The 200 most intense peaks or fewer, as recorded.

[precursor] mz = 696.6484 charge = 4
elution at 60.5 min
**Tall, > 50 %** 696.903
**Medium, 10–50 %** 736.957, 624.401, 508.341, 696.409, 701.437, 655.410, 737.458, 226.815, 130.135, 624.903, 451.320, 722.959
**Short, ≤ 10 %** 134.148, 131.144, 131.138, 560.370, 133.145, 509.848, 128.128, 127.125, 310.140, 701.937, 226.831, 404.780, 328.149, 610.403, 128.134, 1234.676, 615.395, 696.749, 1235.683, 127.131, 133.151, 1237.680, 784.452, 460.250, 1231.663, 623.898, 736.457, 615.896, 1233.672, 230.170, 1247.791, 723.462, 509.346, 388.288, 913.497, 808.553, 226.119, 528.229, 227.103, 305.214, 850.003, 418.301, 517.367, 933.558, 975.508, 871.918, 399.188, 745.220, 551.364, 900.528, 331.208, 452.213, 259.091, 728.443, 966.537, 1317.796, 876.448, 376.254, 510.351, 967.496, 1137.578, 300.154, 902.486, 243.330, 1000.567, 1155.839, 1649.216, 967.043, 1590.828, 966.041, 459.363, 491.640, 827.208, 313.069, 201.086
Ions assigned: 127.125 (reporter), 127.131 (reporter), 128.128 (reporter), 128.134 (reporter), 130.135 (reporter), 131.138 (reporter), 131.144 (reporter), 133.145 (reporter), 133.151 (reporter), 134.148 (reporter), 201.086 (internal-AE), 226.119 (internal-QP), 227.103 (internal-PE), 259.091 (internal-EE), 305.214 (whole tag), 310.140 (internal-PET-H2O), 328.149 (internal-PET), 376.254 (b1), 399.188 (internal-APET), 404.780 (b2^2), 451.320 (y1), 452.213 (internal-PGAPE), 508.341 (y2), 509.346 (y2 isotope), 509.848 (b4^2), 510.351 (b4^2 isotope), 528.229 (internal-PETAE), 551.364 (b5-H2O^2), 560.370 (b5^2), 615.395 (b6-H2O^2), 615.896 (b6-H2O^2 isotope), 624.401 (b6^2), 624.903 (b6^2 isotope), 655.410 (y3), 701.437 (b8^2), 701.937 (b8^2 isotope), 728.443 (b9-NH3^2), 736.957 (b9^2), 737.458 (b9^2 isotope), 784.452 (y4), 808.553 (b2), 850.003 (b11^2), 900.528 (b12^2), 913.497 (y5), 967.496 (y6-NH3), 1000.567 (b14^2), 1247.791 (b6)
Candidate sequences: {"(tmtpro)-AK(tmtpro)PITQPGAPETAEEFGK(tmtpro)": 0.99}
PTMs: a TMTpro tag on the N-terminus, a TMTpro tag on K2 and a TMTpro tag on K18
Elemental formula: C107[13C]21H206N24[15N]6O37
Calculated mass: 2782.5687 Da
Intensity explained: 59%
Source protein: Endonuclease MutS2 (mutS, Q6MNH7)
Location: 606-623
Species: Bdellovibrio bacteriovorus
Precursor neutral mass: 2782.564 Da
Residues whose order the peaks leave open: P3-I4, P7-G8, P10-E11
Another precursor seems to contribute: (tmtpro)-LVITSDEGVR, charge 2, m/z 696.90; its peaks: 331.208 (y3), 460.250 (y4), 517.367 (b2), 933.558 (b6), 975.508 (y9)

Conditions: The sample was sourced from Bdellovibrio bacteriovorus HD100. Sample conditions: strain: HD100 and K-12 MG1655; material: cell pellet; genotype: wild type; medium: Ca/HEPES buffer. enzyme=trypsin. Data acquired on Orbitrap Fusion Lumos.